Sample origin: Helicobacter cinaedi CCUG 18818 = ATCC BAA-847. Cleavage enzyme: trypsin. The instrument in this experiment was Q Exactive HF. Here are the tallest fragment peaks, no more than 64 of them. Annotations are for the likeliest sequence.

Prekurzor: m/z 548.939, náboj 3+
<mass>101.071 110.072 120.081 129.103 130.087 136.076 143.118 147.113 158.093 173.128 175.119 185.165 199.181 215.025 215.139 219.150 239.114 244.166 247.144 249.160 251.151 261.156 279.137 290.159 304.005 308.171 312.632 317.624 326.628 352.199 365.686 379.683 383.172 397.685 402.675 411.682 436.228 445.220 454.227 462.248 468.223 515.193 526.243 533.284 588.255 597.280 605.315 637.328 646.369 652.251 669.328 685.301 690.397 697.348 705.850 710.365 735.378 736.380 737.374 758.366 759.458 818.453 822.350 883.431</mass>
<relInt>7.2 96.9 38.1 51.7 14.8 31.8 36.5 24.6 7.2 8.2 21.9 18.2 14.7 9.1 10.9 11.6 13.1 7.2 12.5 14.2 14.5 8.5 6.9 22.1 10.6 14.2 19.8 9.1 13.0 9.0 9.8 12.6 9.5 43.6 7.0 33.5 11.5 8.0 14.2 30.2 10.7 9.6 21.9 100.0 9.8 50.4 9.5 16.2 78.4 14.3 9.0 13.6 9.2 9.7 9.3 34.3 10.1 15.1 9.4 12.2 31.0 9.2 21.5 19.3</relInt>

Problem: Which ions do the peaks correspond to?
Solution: [(175.12, "y1 +R"), (526.24, "y4 +GFM[Oxidation]"), (597.28, "y5 +A"), (710.37, "y6 +I"), (669.33, "y11^2"), (308.17, "b3 +GIH"), (685.30, "b6 +TM[Oxidation]E"), (822.35, "b7 +H"), (411.68, "b7^2"), (468.22, "b8^2 +L"), (158.09, "y1-NH3"), (462.25, "y4-CH4SO"), (533.28, "y5-CH4SO"), (646.37, "y6-CH4SO"), (290.16, "b3-H2O"), (402.68, "b7-H2O^2"), (143.12, "a2"), (352.20, "int IHT"), (515.19, "int HTM[Oxidation]E"), (110.07, "imm. H"), (120.08, "imm. F")]

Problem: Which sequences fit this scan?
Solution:
  GIHTM[Oxidation]EHLIAGFM[Oxidation]R (99%)